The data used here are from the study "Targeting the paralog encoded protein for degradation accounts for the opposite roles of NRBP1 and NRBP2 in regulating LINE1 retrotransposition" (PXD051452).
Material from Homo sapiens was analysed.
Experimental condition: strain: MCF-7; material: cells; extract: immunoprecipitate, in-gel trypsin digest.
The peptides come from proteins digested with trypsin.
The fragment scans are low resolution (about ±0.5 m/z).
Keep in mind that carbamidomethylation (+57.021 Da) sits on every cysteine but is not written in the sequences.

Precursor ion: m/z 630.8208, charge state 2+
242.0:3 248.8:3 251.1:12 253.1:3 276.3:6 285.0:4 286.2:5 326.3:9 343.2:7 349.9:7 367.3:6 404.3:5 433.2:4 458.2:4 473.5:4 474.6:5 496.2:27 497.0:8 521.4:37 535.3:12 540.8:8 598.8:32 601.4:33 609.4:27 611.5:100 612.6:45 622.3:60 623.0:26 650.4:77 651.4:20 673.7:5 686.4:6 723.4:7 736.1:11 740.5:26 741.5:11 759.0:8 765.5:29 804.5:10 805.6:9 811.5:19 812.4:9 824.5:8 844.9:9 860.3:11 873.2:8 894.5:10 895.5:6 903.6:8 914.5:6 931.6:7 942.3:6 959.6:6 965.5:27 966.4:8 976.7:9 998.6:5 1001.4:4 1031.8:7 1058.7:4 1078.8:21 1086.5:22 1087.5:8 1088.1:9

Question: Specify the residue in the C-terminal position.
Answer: That is arginine (R).

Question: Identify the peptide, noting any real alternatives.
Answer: [+26.0157]-RLAEDEAFQR, very likely

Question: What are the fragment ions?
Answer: y4 (521.4); y5 (650.4); y6 (765.5); y7 (894.5); y8 (965.5); y9 (1078.8); b3 (367.3); b4 (496.2); b5 (611.5); b6 (740.5); b7 (811.5); b9 (1086.5); b6-NH3 (723.4); a9 (1058.7); parent-H2O(2+) (622.3); b5 isotope (612.6); y5 isotope (651.4); b6 isotope (741.5); b7 isotope (812.4); y7 isotope (895.5); y8 isotope (966.4); b9 isotope (1087.5)

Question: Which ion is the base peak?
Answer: The annotation at m/z 611.5 is b5, which stands for the first 5 residues (RLAED), charge 1+.

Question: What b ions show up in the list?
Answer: b3, b4, b5, b6, b7 and b9.

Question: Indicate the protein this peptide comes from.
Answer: Plectin (PLEC, Q15149), residues 2005 to 2014.

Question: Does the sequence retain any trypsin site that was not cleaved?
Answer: Missed cleavages: 1; C-terminal to R1.